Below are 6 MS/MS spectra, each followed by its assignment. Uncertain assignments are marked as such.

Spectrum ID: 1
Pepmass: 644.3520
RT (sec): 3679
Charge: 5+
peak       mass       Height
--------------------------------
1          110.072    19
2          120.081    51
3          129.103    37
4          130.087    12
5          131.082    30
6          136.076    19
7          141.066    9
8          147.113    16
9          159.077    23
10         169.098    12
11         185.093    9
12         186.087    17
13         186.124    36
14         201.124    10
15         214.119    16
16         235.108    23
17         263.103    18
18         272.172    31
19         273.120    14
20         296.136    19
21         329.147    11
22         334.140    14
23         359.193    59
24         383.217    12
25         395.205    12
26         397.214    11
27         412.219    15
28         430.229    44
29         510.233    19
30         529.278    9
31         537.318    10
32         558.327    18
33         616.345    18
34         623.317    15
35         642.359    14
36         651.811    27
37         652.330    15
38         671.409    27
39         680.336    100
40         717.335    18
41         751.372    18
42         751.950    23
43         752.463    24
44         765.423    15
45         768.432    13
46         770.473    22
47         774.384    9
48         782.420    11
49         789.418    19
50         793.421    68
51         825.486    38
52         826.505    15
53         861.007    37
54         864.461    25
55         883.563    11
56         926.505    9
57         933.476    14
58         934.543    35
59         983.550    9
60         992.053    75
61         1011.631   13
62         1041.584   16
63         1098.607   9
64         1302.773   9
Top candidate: GTHVDLGLASANVDFAFSLYKQLVLKAPDK
ID confidence: 0.99
Precursor error: +1.7 ppm | Explained intensity: 82% | From protein: Alpha-1-antichymotrypsin (SERPINA3, P01011) | Protein's organism: Homo sapiens | Measured neutral mass: 3216.724 Da | Order taken from the database: G1-T2, S10-A11, S18-L19, Y20-K21, P28-D29
Annotation: imm H 110.072; imm F 120.081; y1-H2O 129.103; y1-NH3 130.087; a2 131.082; imm Y 136.076; b2-H2O 141.066; y1 147.113; b2 159.077; AP internal 169.098; AN internal 186.087; NV-CO internal 186.124; SL internal 201.124; NV internal 214.119; FS internal 235.108; DF internal 263.103; SAN internal 273.120; b3 296.136; NVD internal 329.147; DFA internal 334.140; y3 359.193; b4 395.205; b8++ 397.214; y4-H2O 412.219; y4 430.229; b5 510.233; y5 558.327; b6 623.317; y6 671.409; b7 680.336; y13++ 751.950; y7-H2O 752.463; a8 765.423; y7 770.473; b8 793.421; y14++ 825.486; y15++ 861.007; b9 864.461; y8 883.563; b10-H2O 933.476; y16++ 934.543; y17-NH3++ 983.550; y17++ 992.053; y9 1011.631; y18++ 1041.584; y19++ 1098.607; y11 1302.773

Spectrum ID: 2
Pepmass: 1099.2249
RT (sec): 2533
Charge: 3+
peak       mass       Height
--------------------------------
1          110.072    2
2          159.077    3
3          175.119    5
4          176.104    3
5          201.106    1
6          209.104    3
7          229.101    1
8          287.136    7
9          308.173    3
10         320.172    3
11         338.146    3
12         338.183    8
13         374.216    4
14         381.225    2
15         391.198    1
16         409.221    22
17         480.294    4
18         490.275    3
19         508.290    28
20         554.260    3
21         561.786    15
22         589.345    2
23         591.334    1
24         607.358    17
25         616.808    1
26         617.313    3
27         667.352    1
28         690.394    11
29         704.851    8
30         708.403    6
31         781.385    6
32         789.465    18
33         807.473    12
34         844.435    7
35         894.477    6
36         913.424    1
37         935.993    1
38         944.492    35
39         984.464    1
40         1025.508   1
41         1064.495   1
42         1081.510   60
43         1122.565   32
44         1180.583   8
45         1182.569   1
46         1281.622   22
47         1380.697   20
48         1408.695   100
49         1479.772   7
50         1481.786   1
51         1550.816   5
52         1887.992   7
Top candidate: (ac)-M(ox)KETAEAYLGKKVTHAVVTVPAYFNDAQR
ID confidence: 0.90
Precursor error: -5.4 ppm | Explained intensity: 63% | From protein: Endoplasmic reticulum chaperone BiP (HSPA5, P11021) | Protein's organism: Homo sapiens | Measured neutral mass: 3294.653 Da | Order taken from the database: M1-K12, V13-T14, Y23-D26, A27-Q28
Annotation: imm H 110.072; y1 175.119; HA internal 209.104; HAV internal 308.173; VTH-H2O internal 320.172; VTH internal 338.183; y3 374.216; VTHA internal 409.221; b12++ 704.851; y15++ 844.435; y7 913.424; y17-NH3++ 935.993; y17++ 944.492; y8 984.464; y9-NH3 1064.495; y9 1081.510; y10 1180.583; y11 1281.622; y12 1380.697; b12 1408.695; y13 1479.772; y14 1550.816; y17 1887.992

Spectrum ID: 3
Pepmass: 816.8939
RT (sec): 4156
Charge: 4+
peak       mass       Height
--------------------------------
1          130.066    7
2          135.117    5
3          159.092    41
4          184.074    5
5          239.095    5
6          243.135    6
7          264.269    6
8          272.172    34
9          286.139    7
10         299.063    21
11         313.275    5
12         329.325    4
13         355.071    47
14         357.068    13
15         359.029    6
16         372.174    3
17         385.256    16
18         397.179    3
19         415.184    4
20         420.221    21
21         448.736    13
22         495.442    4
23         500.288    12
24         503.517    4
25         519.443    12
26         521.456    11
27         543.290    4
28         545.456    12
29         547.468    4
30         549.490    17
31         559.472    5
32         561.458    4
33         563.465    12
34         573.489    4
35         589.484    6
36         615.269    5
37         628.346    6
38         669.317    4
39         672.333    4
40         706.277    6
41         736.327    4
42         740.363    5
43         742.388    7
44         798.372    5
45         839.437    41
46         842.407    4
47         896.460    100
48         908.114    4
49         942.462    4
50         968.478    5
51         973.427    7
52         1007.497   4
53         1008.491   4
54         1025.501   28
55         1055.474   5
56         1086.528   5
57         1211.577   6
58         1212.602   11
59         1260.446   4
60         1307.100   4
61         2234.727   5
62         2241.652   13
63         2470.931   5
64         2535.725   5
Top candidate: GDLEEAVQMLVEGKEEGPAAWEGPNQDLPR
ID confidence: 0.90
Precursor error: +1.8 ppm | Explained intensity: 54% | From protein: CUE domain-containing protein 2 (CUEDC2, Q9H467) | Protein's organism: Homo sapiens | Measured neutral mass: 3263.546 Da | Order taken from the database: G1-L3, E5-A6, V7-M9, V11-A20, P29-R30
Annotation: imm W 159.092; LE internal 243.135; y2 272.172; b3 286.139; LEE internal 372.174; y3 385.256; b4-H2O 397.179; b4 415.184; y7++ 420.221; y8++ 448.736; y4 500.288; b6 615.269; y5 628.346; y6 742.388; y7 839.437; y8 896.460; b9 973.427; y9-H2O 1007.497; y9-NH3 1008.491; y9 1025.501; b10 1086.528; y10 1211.577

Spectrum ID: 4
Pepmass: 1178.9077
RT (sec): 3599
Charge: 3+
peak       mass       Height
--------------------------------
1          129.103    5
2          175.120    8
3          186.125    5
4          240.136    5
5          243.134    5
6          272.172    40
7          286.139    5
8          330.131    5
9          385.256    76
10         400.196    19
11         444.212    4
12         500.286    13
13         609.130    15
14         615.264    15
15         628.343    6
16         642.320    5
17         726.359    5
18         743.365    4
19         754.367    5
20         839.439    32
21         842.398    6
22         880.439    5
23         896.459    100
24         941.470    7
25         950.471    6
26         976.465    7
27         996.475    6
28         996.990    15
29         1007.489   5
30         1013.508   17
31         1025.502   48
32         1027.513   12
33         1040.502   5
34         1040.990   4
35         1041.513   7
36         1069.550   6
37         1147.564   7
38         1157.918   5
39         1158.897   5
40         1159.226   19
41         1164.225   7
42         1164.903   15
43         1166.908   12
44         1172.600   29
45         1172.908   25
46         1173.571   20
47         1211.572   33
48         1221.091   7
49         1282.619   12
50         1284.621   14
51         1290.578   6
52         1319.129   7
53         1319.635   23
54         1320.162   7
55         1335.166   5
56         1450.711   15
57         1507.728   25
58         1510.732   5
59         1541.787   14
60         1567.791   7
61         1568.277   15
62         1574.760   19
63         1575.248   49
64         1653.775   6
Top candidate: ARGDLEEAVQMLVEGK(carb)EEGPAAWEGPNQDLPR
ID confidence: 0.99
Precursor error: +4.7 ppm | Explained intensity: 53% | From protein: CUE domain-containing protein 2 (CUEDC2, Q9H467) | Protein's organism: Homo sapiens | Measured neutral mass: 3533.701 Da | Order taken from the database: A1-D4, L5-E6, E7-A8, Q10-E18, P20-A21, P26-N27
Annotation: y1 175.120; PAA internal 240.136; LE internal 243.134; y2 272.172; GDL internal 286.139; EEA internal 330.131; y3 385.256; b4 400.196; y4 500.286; y5 628.343; b6 642.320; y14++ 754.367; y7 839.439; b8 842.398; y8 896.459; b9 941.470; y9-H2O 1007.489; y9 1025.502; p-H2O+++ 1172.908; y10 1211.572; y11 1282.619; y13 1450.711; y14 1507.728

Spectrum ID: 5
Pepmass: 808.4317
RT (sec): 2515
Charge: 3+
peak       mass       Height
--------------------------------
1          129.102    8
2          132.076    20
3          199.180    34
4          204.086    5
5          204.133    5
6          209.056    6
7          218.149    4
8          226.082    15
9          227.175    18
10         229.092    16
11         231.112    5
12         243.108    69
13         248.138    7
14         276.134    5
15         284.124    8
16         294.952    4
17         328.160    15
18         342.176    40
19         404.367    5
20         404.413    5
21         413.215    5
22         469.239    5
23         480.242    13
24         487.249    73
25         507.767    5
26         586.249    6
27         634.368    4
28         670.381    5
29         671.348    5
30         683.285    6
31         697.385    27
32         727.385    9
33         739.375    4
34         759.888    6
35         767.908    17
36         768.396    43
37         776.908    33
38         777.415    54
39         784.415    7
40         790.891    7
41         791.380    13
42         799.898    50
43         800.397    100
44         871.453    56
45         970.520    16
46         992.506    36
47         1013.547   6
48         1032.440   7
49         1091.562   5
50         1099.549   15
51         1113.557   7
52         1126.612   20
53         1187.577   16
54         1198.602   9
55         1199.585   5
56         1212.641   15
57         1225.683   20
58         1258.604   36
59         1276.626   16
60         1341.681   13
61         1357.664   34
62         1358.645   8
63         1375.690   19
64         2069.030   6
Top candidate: LISEARQNTLVNNVSSPLPGEGK
ID confidence: 0.99
Precursor error: -3.4 ppm | Explained intensity: 31% | From protein: Ras-related protein Rab-30 (RAB30, Q15771) | Protein's organism: Homo sapiens | Measured neutral mass: 2422.273 Da | Order taken from the database: S3-R6, Q7-T9, P17-L18, P19-E21, G22-K23
Annotation: y1-H2O 129.102; a2 199.180; y2 204.133; b2 227.175; PGE internal 284.124; VNN internal 328.160; y5-H2O 469.239; y5 487.249; b6 670.381; y7 697.385; b13++ 727.385; b14-H2O++ 767.908; y8 784.415; y9 871.453; y10 970.520; b9 1013.547; b10 1126.612; y12 1198.602; b11 1225.683

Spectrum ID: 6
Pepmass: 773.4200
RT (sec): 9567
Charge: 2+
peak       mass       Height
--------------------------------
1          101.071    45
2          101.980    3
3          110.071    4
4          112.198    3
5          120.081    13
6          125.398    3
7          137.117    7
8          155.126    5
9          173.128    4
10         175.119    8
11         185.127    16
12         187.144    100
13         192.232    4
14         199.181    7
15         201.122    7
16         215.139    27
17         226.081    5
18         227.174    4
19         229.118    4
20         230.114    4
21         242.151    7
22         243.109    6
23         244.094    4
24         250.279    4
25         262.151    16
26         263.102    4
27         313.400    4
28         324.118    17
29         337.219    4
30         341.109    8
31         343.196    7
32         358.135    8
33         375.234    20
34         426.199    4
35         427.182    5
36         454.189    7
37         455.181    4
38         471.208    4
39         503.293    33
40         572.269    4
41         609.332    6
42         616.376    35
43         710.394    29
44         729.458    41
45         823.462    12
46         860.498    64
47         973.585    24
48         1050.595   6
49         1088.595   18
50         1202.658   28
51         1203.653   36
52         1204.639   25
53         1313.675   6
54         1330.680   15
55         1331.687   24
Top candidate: TIQN(deam)DIMLLQLSR
ID confidence: 0.80
Other possibilities: TIQNDIMLLQLSR picked at isotope +1 (confidence 0.20)
From protein: Cathepsin G (CTSG, P08311) | Protein's organism: Homo sapiens | Measured neutral mass: 1544.825 Da
Annotation under the best match: imm Q 101.071; LS-CO internal 173.128; y1 175.119; a2 187.144; LL-CO internal 199.181; LS internal 201.122; b2 215.139; LL internal 227.174; DI internal 229.118; IQ internal 242.151; QN(deam) internal 244.094; y2 262.151; b3 343.196; y3 375.234; y4 503.293; y5 616.376; y6 729.458; y7 860.498; y8 973.585; y9 1088.595; y10 1203.653; y11-H2O 1313.675; y11 1331.687

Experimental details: Sample from Homo sapiens. The protein sample was treated with trypsin for digestion. Fragmentation: HCD.